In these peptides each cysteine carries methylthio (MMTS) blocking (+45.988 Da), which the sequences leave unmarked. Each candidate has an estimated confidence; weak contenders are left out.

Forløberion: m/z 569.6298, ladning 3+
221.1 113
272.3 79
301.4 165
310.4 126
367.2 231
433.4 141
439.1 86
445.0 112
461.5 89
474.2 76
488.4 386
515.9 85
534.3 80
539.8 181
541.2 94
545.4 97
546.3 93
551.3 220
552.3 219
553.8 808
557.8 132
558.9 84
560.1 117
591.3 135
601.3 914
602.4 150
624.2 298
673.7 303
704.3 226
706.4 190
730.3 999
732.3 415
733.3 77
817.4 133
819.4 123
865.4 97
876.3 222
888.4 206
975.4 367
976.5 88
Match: KIDYWLGVMPWGNK, 0.99
Modifications: none | Formula: C82H119N19O19S | Calculated monoisotopic mass: 1705.8650 Da | From protein: Peptidase C1A papain C-terminal domain-containing protein (BEMITA_LOCUS4809, A0A9P0A6G3) | Location: 324-337 | Organism: Bemisia tabaci
Peaks accounted for: 439.1 (b7++), 445.0 (y8++), 488.4 (b8++), 553.8 (b9++), 601.3 (y5), 706.4 (b5), 732.3 (y6), 819.4 (b6), 876.3 (b7), 888.4 (y8), 975.4 (b8), 976.5 (b8 isotope)

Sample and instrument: The sample was sourced from Bemisia tabaci. Adults ground in liquid nitrogen, TCA-acetone precipitation, urea solubilisation, DTT reduction, MMTS blocking, trypsin digestion, SPE desalting; nanoLC C18 on LTQ Orbitrap Velos, top-10 DDA, triplicate injections with blanks. The sample: material: whole adult insects; medium: cotton seedlings. Digestion of the proteins employed trypsin. The mass spectrometer used for acquisition was LTQ Orbitrap Velos. Low-resolution MS/MS; allow 0.5 m/z on fragment masses.